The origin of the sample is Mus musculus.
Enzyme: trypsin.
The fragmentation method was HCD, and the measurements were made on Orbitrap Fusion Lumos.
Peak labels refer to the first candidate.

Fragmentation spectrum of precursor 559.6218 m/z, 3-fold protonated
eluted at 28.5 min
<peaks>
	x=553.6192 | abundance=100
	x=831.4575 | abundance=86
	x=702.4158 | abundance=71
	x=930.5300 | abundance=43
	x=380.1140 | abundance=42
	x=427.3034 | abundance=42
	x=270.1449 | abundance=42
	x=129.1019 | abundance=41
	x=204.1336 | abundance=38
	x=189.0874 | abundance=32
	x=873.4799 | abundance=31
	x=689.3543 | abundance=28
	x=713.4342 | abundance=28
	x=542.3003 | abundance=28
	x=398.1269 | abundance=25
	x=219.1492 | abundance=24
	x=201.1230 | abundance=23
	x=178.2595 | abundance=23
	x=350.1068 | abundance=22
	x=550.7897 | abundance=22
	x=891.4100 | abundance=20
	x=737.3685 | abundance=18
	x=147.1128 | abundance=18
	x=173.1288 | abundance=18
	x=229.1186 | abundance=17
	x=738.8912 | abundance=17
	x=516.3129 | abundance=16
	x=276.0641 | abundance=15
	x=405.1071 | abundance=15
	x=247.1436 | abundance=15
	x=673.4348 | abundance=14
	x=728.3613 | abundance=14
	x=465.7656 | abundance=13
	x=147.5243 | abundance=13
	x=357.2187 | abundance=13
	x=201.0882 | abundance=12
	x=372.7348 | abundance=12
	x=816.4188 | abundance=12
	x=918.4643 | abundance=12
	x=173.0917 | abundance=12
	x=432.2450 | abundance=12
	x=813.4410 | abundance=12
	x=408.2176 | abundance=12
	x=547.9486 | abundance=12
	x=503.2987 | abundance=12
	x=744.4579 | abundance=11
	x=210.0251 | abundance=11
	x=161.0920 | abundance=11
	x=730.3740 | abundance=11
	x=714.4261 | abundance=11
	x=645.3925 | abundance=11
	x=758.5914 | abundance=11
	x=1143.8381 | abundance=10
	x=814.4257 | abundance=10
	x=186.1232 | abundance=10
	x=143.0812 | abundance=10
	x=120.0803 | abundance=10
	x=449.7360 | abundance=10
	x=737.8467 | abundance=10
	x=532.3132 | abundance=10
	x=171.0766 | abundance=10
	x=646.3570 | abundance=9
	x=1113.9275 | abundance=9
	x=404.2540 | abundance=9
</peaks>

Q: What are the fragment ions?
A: y1 +K 147.1128; y2 +G 204.1336; y4 +LD 432.2450; y6 +LK 673.4348; y7 +A 744.4579; y7++ 372.7348; y12++ 689.3543; y13++ +V 738.8912; b2 +EA 201.0882; b13++ 737.3685; y1-H2O 129.1019; y2-H2O 186.1232; y13-NH3++ 730.3740; b13-H2O++ 728.3613; a2 173.0917; precursor-H2O+++ 553.6192

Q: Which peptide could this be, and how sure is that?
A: EAVKDC[Carbamidomethyl]TEALKLDGK (very strong)
Looks chimeric with: STVEGIQASVK/2 at m/z 559.81, with b2 189.0874; y5 532.3132; y6 645.3925; y7 702.4158; y8 831.4575; y9 930.5300